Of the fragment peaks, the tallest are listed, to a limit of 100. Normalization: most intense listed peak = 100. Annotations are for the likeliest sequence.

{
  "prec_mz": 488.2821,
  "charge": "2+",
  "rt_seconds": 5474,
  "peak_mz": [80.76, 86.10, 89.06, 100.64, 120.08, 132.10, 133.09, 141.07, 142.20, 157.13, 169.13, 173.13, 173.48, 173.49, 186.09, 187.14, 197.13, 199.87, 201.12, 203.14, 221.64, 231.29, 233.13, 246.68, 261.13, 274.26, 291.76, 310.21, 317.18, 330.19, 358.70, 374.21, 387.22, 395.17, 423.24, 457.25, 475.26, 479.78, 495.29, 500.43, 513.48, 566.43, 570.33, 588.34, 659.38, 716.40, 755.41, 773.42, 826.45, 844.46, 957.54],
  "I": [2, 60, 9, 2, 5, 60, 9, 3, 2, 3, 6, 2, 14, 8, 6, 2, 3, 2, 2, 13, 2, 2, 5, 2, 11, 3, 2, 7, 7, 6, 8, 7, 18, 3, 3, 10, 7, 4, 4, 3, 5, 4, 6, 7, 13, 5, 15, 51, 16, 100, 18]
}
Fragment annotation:
86.10  imm(L/I)
132.10  y1
186.09  internal AGG
197.13  b2-CH4SO
203.14  y2
233.13  a2
261.13  b2
310.21  b3-CH4SO
317.18  y4
374.21  b3
457.25  b4-H2O
475.26  b4
570.33  b5-H2O
588.34  b5
659.38  b6
716.40  b7
755.41  b8-H2O
773.42  b8
826.45  b9-H2O
844.46  b9
Sequence: M(ox)LLTLAGGAL
Certainty: firm
Modified residues: oxidation on M1 | Formula: C43H78N10O13S | Mass error: +2.7 ppm | Bonds covered: 8 of 9 | Protein's organism: Homo sapiens

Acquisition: Material from Homo sapiens was analysed. Sample details: run type: fraction series; strain: SK-N-MC expressing HLA-A*02:01; material: cells; health: Ewing sarcoma; treatment: untreated; extract: HLA class I peptides (bb7.2 immunoprecipitation); fraction: 5. Enzyme: none (no digestion step). Run on Orbitrap Fusion.